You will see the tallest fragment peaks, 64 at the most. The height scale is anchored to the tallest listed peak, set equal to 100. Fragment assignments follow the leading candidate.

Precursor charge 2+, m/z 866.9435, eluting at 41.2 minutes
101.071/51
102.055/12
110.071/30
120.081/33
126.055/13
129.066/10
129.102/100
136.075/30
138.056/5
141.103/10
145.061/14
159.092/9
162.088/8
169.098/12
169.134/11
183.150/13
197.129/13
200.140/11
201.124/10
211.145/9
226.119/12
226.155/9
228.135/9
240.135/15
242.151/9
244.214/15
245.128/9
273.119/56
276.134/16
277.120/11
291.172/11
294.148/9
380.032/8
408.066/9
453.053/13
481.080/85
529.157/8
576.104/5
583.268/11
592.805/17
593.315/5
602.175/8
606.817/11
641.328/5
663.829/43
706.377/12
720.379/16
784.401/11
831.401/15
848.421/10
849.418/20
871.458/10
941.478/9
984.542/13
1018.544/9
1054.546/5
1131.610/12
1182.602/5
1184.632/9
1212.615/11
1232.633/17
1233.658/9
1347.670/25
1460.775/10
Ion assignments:
294.15 → y2 +QF
871.46 → y7
984.54 → y8 +L
1131.61 → y9 +F
1232.63 → y10 +T
1347.67 → y11 +D
1460.78 → y12 +I
145.06 → b2 +SG
273.12 → b3 +Q
1018.54 → b9
1212.62 → b11 +GH
606.82 → b11^2+
663.83 → b12^2+ +N
720.38 → b13^2+ +L
784.40 → b14^2+ +Q
276.13 → y2-H2O
277.12 → y2-NH3
245.13 → a3
101.07 → Q immonium
110.07 → H immonium
120.08 → F immonium
Proposed sequence: SGQIDTFLRGHNLQF [confident, 99%]
Monoisotopic mass: 1731.8693 Da
Share of listed intensity explained: 40%
Source protein: Extensin-like isoform X1 (LOC103514102, A0A3Q0J3G4)
Organism: Diaphorina citri
Observed mass: 1731.872 Da

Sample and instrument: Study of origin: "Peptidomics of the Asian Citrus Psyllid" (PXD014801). The sample was taken from Diaphorina citri. No protease step here; the peptides were measured undigested. MS instrument: Orbitrap Fusion Lumos.